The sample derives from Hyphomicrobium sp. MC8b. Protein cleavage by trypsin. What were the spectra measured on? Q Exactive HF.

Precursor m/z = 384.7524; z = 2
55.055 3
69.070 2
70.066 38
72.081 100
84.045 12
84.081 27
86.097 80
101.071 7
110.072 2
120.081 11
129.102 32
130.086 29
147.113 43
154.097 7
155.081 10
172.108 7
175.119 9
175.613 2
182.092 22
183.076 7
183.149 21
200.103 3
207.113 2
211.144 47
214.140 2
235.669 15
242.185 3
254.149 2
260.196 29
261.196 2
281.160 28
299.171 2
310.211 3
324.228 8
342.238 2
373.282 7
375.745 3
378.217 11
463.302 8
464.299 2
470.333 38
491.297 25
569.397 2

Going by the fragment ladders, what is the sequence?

A precursor at m/z 384.7524 with charge 2+ means a neutral mass of 767.490 Da.

The y ladder begins at 19.018 (water plus a proton) and is read from the C-terminus:
y1 147.113: +128.095 = K
y2 260.196: +113.083 = L/I
y3 373.282: +113.086 = L/I
y4 470.333: +97.051 = P
y5 569.397: +99.064 = V
End of the y ladder to MH+: 199.10 = a mass that would fit A + Q

b series, N-terminal residue first, counted from a proton (1.007):
b2 200.103: +199.096 = a mass that would fit A + Q
b3 299.171: +99.068 = V

Sequence with mass gaps: <gap 199.096>VPLLK. Read L as L or I.

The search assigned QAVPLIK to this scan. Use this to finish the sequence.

199.096 = QA (calculated 199.096)
The whole peptide comes to 767.491 Da, against 767.490 measured.

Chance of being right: 0.99
Assigned peaks: 70.07 = imm(P); 72.08 = imm(V); 84.05 = imm(Q-NH3); 84.08 = imm(K-NH3); 86.10 = imm(L/I); 101.07 = a1; 129.10 = y1-H2O; 130.09 = y1-NH3; 147.11 = y1; 172.11 = a2; 182.09 = b2-H2O; 183.08 = b2-NH3; 183.15 = int PL-CO; 200.10 = b2; 211.14 = int PL; 235.67 = y4^2+; 242.19 = y2-H2O; 260.20 = y2; 281.16 = b3-H2O; 299.17 = b3; 310.21 = int VPL; 324.23 = int PLI; 373.28 = y3; 375.75 = prec-H2O^2+; 378.22 = b4-H2O; 470.33 = y4; 491.30 = b5-H2O; 569.40 = y5